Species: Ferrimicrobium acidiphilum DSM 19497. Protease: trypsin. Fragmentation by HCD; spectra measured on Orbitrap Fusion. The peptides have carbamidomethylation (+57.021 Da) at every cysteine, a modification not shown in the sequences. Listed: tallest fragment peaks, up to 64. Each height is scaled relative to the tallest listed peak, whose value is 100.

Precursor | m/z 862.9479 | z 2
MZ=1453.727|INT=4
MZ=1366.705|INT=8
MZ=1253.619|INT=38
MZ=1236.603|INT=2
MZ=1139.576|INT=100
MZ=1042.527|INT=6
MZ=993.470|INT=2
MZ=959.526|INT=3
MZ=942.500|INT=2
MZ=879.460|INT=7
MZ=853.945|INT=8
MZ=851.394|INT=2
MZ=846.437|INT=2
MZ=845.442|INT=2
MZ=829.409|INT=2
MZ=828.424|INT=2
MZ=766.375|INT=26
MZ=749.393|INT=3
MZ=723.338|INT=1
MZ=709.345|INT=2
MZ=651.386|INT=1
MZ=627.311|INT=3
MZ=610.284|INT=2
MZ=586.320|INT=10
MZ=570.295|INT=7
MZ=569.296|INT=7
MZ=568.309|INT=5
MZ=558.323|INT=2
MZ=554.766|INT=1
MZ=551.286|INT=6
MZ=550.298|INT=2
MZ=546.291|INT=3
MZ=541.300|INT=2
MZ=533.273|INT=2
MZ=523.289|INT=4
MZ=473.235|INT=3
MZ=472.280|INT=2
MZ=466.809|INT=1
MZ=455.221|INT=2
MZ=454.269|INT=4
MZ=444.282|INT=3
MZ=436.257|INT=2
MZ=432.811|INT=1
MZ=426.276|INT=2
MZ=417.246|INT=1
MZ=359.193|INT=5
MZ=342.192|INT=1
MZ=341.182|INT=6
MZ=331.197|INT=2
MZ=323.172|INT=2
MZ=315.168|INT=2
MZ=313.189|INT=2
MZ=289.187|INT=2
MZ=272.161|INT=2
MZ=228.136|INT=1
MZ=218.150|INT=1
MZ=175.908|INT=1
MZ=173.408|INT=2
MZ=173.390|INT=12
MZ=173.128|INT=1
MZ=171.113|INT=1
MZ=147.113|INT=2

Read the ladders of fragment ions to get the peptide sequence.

Precursor at m/z 862.9479 and 2+, hence neutral mass 1723.881 Da.

For the y series, read from the C-terminus and start from water plus a proton (19.018):
y1 147.113: +128.095 = K
y2 218.150: +71.037 = A
y3 289.187: +71.037 = A
y4 417.246: +128.059 = Q
y5 546.291: +129.045 = E
y7 766.375: +220.084 = a gap that may be G + Y (this step gives no order)
y8 879.460: +113.085 = L/I
y9 1042.527: +163.067 = Y
y10 1139.576: +97.049 = P
y11 1253.619: +114.043 = N
y12 1366.705: +113.086 = L/I
y13 1453.727: +87.022 = S
Mass difference, last y ion to MH+: 271.16 = residues left unassigned

In the b series, reading runs from the N-terminus and begins at a proton (1.007):
b2 171.113: +170.106 = a gap that may be A + V, or G + L/I (this step gives no order)
b3 272.161: +101.048 = T
b4 359.193: +87.032 = S
b5 472.280: +113.087 = L/I
b6 586.320: +114.040 = N
b8 846.437: +260.117 = a gap that may be L/I + M(+15.99), or P + Y (this step gives no order)
b9 959.526: +113.089 = L/I

These singly charged ions give only part of the sequence: [170.106 Da]TSLNPYL[220.084 Da]EQAAK. Any L could be I.

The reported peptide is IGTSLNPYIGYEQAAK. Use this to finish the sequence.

The gap of 170.106 is IG, calculated 170.106.
The gap of 220.084 is GY, calculated 220.085.
Peptide mass: 1723.878 Da (calculated).

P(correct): 99%
Identified fragments:
| m/z | ion |
|---|---|
| 1139.576 | y_10 |
| 1253.619 | y_11 |
| 766.375 | y_7 |
| 586.320 | b_6 |
| 853.945 | parent-H2O^2 |
| 1366.705 | y_12 |
| 879.460 | y_8 |
| 570.295 | y_10^2 |
| 569.296 | b_6-NH3 |
| 1042.527 | y_9 |
| 341.182 | b_4-H2O |
| 568.309 | b_6-H2O |
| 359.193 | b_4 |
| 454.269 | b_5-H2O |
| 1453.727 | y_13 |
| 546.291 | y_5 |
| 444.282 | a_5 |
| 959.526 | b_9 |
| 627.311 | y_11^2 |
| 558.323 | a_6 |
| 829.409 | b_8-NH3 |
| 472.280 | b_5 |
| 828.424 | b_8-H2O |
| 942.500 | b_9-NH3 |
| 846.437 | b_8 |
| 1236.603 | y_11-NH3 |
| 272.161 | b_3 |
| 331.197 | a_4 |
| 147.113 | y_1 |
| 289.187 | y_3 |
| 315.168 | internal SLN |
| 218.150 | y_2 |
| 417.246 | y_4 |
| 228.136 | internal LN |
| 723.338 | internal PYIGYE |
| 171.113 | b_2 |